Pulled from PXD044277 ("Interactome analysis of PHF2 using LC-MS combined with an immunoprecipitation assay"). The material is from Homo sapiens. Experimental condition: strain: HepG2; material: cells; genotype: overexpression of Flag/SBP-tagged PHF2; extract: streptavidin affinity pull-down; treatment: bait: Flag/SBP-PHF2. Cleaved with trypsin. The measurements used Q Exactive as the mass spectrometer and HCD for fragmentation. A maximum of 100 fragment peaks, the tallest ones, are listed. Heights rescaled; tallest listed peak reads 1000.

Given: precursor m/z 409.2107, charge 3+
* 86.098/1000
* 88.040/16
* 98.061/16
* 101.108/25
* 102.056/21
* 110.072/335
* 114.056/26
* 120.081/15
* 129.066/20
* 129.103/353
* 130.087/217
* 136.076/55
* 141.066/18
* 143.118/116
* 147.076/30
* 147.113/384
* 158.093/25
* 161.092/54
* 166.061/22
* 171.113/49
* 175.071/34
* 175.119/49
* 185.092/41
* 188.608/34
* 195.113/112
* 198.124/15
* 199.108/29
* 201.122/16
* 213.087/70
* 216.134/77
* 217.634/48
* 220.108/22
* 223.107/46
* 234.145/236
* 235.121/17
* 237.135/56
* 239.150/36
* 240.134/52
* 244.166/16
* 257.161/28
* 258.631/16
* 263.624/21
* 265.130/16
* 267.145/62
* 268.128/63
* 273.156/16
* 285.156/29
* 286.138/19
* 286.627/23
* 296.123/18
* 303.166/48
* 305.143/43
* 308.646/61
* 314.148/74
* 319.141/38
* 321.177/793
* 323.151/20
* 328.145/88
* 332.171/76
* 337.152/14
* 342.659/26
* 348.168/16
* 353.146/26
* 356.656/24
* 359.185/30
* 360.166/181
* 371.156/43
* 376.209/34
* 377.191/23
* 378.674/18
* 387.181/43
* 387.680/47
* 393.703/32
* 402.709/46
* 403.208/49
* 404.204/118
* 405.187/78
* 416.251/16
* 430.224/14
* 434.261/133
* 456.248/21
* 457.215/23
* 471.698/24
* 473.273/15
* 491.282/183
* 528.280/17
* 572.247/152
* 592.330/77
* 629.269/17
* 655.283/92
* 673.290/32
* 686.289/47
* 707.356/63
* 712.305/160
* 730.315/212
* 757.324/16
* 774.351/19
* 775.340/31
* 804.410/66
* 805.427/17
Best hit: (cam)-QVHPDTGISSK (confidence 25%); QVH(cam)PDTGISSK (confidence 10%)
The peaks do not settle the modification site.
Peak labels, taking the likeliest candidate: 86.098 = imm. L/I | 321.177 = y3 | 147.113 = y1 | 129.103 = y1-H2O | 110.072 = imm. H | 234.145 = y2 | 130.087 = y1-NH3 | 491.282 = y5 | 434.261 = y4 | 404.204 = b3-H2O | 143.118 = internal GI-CO | 405.187 = b3-NH3 | 592.330 = y6 | 216.134 = y2-H2O | 213.087 = internal PD | 804.410 = y8 | 268.128 = b2-NH3 | 707.356 = y7 | 267.145 = b2-H2O | 308.646 = b5-H2O²⁺ | 237.135 = internal VH | 161.092 = y3²⁺ | 171.113 = internal GI | 403.208 = precursor-H2O³⁺ | 217.634 = y4²⁺ | 303.166 = y3-H2O | 387.680 = b7-H2O²⁺ | 402.709 = y8²⁺ | 371.156 = internal PDTG | 185.092 = internal PD-CO | 175.071 = internal SS | 393.703 = y8-H2O²⁺ | 775.340 = b7-NH3 | 147.076 = internal SS-CO | 285.156 = b2 | 257.161 = a2 | 101.108 = imm. K | 158.093 = a1 | 774.351 = b7-H2O | 235.121 = internal HP | 201.122 = internal IS | 416.251 = y4-H2O | 88.040 = imm. D | 473.273 = y5-H2O